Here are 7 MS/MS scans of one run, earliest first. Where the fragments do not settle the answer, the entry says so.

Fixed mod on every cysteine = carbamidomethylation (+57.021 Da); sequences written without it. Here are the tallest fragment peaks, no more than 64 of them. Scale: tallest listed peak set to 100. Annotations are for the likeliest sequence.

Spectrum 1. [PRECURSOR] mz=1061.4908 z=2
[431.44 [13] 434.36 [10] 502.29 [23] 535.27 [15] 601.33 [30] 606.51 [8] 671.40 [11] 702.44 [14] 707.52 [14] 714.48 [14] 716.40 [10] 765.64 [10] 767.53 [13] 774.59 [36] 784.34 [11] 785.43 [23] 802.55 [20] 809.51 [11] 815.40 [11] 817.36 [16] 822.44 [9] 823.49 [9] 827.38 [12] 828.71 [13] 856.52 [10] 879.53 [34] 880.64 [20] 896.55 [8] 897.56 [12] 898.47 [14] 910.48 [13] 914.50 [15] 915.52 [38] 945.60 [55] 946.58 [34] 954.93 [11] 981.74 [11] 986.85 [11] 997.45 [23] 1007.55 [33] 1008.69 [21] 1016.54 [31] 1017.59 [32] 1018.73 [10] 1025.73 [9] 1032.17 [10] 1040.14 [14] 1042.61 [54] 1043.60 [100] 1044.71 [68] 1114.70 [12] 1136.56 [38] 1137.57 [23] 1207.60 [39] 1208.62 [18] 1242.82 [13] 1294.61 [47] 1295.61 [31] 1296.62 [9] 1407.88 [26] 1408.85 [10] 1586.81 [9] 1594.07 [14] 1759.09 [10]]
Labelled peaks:
434.36: y4
535.27: y5 +T
606.51: y6 +A
707.52: y7 +T
822.44: y8 +D
879.53: y9 +G
1007.55: y10 +Q
1136.56: y11 +E
1207.60: y12 +A
1294.61: y13 +S
954.93: y19^2
714.48: b7
827.38: b8 +L
914.50: b9 +S
1114.70: b11 +AE
1586.81: b16
809.51: b8-H2O
896.55: b9-H2O
880.64: y9 isotope
1008.69: y10 isotope
1137.57: y11 isotope
1208.62: y12 isotope
1295.61: y13 isotope
ID: LVAEDGELSAEQGDTATATSR isolated at M+1 90%
Molecular formula: C85H141N25O38
Theoretical neutral mass: 2119.9869 Da
Organism: Myxococcus xanthus
Observed mass: 2120.967 Da (M+1 peak)

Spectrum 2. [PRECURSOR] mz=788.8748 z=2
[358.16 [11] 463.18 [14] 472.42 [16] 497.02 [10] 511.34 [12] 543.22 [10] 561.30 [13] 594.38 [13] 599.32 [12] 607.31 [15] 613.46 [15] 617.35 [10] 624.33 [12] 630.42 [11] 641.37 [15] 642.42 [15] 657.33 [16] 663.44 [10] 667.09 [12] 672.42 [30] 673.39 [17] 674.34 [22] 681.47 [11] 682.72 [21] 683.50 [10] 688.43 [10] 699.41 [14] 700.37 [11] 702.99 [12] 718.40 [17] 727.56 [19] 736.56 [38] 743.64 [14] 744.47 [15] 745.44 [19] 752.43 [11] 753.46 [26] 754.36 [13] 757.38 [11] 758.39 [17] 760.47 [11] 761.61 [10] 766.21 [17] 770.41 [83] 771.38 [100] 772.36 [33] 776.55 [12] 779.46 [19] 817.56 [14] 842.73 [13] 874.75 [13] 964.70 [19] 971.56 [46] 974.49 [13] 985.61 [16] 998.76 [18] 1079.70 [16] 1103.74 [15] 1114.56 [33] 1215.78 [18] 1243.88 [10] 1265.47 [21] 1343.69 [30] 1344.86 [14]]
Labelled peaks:
463.18: y5
964.70: y9
1079.70: y10 +D
1265.47: y11 +W
613.46: b5
985.61: b8 +KDE
1114.56: b9 +E
1215.78: b10 +T
1343.69: b12 +GA
736.56: b13^2 +Q
1344.86: b12 isotope
ID: LVVWDKDEETGAQS 99%
Molecular formula: C68H105N17O26
Theoretical neutral mass: 1575.7417 Da
Organism: Myxococcus xanthus
Observed mass: 1575.735 Da

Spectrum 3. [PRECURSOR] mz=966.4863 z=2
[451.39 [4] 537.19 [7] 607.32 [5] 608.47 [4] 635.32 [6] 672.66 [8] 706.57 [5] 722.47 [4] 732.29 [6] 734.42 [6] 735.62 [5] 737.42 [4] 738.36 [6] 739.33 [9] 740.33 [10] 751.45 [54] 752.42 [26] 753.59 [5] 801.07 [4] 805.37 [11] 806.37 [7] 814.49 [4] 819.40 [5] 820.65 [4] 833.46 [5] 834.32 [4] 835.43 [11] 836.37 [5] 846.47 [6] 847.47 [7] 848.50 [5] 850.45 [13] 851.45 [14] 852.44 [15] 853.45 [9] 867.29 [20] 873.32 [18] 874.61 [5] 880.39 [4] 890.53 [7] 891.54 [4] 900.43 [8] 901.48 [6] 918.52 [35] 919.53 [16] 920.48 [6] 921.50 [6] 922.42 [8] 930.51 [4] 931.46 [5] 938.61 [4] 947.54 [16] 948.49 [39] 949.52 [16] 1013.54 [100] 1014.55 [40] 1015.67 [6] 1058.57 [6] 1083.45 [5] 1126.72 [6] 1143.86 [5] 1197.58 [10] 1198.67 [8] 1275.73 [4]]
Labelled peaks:
732.29: y6
819.40: y7 +S
1013.54: y9 +PP
1126.72: y10 +L
1197.58: y11 +A
873.32: y16^2
635.32: b5
734.42: b6 +V
805.37: b7 +A
918.52: b8 +L
900.43: b8-H2O
607.32: a5
890.53: a8
806.37: b7 isotope
901.48: b8-H2O isotope
919.53: b8 isotope
1014.55: y9 isotope
1198.67: y11 isotope
ID: WLGDYVALPPSEDELAR isolated at M+1 99%
Molecular formula: C88H131N21O28
Theoretical neutral mass: 1929.9472 Da
Organism: Myxococcus xanthus
Observed mass: 1930.958 Da (M+1 peak)

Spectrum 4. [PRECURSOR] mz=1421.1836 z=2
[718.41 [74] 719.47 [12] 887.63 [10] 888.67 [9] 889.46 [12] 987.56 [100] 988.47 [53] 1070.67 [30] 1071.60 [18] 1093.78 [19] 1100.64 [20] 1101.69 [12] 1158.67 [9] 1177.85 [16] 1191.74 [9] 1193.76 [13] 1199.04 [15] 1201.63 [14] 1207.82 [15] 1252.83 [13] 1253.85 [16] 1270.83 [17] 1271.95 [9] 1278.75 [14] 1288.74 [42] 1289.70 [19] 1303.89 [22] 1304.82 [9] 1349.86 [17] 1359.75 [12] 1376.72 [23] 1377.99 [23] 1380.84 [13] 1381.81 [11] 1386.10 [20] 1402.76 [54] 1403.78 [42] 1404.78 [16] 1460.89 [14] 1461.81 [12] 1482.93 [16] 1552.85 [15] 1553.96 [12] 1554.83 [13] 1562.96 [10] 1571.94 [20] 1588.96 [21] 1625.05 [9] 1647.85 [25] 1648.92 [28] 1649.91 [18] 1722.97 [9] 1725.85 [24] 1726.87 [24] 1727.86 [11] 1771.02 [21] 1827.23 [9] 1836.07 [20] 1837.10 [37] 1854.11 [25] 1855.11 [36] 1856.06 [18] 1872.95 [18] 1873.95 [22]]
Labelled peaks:
718.41: y7
987.56: y10 +PGD
1100.64: y11 +L
1201.63: y12 +T
1288.74: y13 +S
1359.75: y14 +A
1460.89: y15 +T
1588.96: y16 +Q
1725.85: y17 +H
1872.95: y18 +F
1253.85: b11
1381.81: b12 +Q
1482.93: b13 +T
1855.11: b17
1837.10: b17-H2O
719.47: y7 isotope
988.47: y10 isotope
1101.69: y11 isotope
1289.70: y13 isotope
1461.81: y15 isotope
1726.87: y17 isotope
1856.06: b17 isotope
1873.95: y18 isotope
ID: VLVDAN[Deamidated]LGWFHQTASTLPGDGSNLGDR 40% or VLVDANLGWFHQTASTLPGDGSNLGDR isolated at M+1 30% or VLVDANLGWFHQ[Deamidated]TASTLPGDGSNLGDR 5% or another sequence or form 25%
Observed mass: 2840.353 Da

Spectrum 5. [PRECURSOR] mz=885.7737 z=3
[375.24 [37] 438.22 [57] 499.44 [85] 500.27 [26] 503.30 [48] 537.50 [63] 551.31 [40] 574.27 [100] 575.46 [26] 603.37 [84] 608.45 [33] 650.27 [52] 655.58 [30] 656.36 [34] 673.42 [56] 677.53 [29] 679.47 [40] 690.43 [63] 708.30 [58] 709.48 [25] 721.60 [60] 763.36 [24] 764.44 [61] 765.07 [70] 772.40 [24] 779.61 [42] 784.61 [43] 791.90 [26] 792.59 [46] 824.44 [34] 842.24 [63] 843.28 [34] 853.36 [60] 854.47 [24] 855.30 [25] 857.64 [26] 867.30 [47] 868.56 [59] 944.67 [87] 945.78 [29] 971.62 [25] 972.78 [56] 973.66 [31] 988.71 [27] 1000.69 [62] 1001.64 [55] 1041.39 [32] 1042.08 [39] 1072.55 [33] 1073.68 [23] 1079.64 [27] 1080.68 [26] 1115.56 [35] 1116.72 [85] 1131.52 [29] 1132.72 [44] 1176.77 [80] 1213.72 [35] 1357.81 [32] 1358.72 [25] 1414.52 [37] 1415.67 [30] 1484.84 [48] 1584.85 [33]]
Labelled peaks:
375.24: y3 +AER
503.30: y4 +Q
574.27: y5 +A
673.42: y6 +V
772.40: y7 +V
944.67: y9 +GD
1072.55: y10 +Q
499.44: b5
824.44: b8 +PLD
677.53: b13^2
1484.84: b14 +M
792.59: b15^2 +V
1176.77: b23^2
500.27: b5 isotope
575.46: y5 isotope
945.78: y9 isotope
1073.68: y10 isotope
ID: LSGQIPLDPATMEMVQGDVVAQAER 90%
Molecular formula: C112H187N31O39S2
Theoretical neutral mass: 2654.3044 Da
Observed mass: 2654.299 Da

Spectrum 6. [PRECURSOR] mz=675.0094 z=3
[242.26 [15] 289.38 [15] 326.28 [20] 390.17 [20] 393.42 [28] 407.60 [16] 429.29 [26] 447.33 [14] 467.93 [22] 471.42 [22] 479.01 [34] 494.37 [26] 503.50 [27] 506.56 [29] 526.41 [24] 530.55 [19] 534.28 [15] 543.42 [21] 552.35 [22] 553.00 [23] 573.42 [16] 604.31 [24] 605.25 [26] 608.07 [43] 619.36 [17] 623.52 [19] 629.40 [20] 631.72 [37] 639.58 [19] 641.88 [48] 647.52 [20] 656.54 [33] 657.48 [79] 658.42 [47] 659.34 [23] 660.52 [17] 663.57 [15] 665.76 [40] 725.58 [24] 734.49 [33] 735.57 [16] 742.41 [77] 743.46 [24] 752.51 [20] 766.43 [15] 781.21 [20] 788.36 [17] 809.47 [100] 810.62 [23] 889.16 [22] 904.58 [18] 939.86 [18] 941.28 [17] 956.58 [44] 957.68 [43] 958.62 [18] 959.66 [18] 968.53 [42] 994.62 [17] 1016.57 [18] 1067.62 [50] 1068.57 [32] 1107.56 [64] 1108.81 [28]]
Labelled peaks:
494.37: y4
623.52: y5 +E
752.51: y6 +E
809.47: y7 +G
956.58: y8 +F
479.01: y8^2
429.29: b4
742.41: b8
968.53: b10 +PE
1067.62: b11 +V
534.28: b11^2
608.07: b12^2 +F
242.26: y2-H2O
743.46: b8 isotope
810.62: y7 isotope
1068.57: b11 isotope
ID: APFIGNAAPEVFGEESFLK 99%
Molecular formula: C95H139N21O28
Theoretical neutral mass: 2022.0098 Da
Organism: Myxococcus xanthus
Observed mass: 2022.006 Da

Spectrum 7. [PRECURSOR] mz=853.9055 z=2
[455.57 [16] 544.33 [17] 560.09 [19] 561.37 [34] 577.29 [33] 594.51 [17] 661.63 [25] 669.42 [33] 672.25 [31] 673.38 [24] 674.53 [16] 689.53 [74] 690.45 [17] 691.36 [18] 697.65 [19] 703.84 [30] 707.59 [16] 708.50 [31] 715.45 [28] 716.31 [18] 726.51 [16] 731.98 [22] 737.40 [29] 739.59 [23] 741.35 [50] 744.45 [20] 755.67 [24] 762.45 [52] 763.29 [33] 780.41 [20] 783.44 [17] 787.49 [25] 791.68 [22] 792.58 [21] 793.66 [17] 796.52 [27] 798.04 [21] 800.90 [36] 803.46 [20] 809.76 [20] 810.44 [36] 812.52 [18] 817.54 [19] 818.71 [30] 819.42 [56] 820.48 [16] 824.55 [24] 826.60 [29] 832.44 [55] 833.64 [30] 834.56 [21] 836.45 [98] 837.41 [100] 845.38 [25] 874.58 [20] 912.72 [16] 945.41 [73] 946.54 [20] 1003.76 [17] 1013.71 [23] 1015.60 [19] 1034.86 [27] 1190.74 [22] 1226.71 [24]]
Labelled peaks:
594.51: y5
762.45: y7 +PA
544.33: b5
787.49: b7 +EN
874.58: b8 +S
945.41: b9 +A
1226.71: b12 +PAL
744.45: y7-H2O
763.29: y7 isotope
946.54: b9 isotope
ID: DTQQAENSAPALFMLA 55% or another sequence or form 45%
Observed mass: 1705.796 Da

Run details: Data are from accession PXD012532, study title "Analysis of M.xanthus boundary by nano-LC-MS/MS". This sample is of Myxococcus xanthus DK 1622 origin. Proteomics of Myxococcus xanthus colony boundaries formed between wild-type DK1622 and the incompatible immunity mutant ΔMXAN_0049 on agar plates. Cells from the boundary zone are compared with cells from non-boundary interaction zones (DK1622 against DK1622 and ΔMXAN_0049 against ΔMXAN_0049), with three biological replicates each. Experimental condition: strain: DK1622; material: colony cells from interaction zone; medium: CTT agar (1.5%); pairing: wild type with wild type (non-boundary); genotype: wild type. The peptides result from digestion with trypsin. MS instrument: LTQ Orbitrap Velos | fragmentation: CID. Fragments were measured at unit resolution, so match them within 0.5 m/z.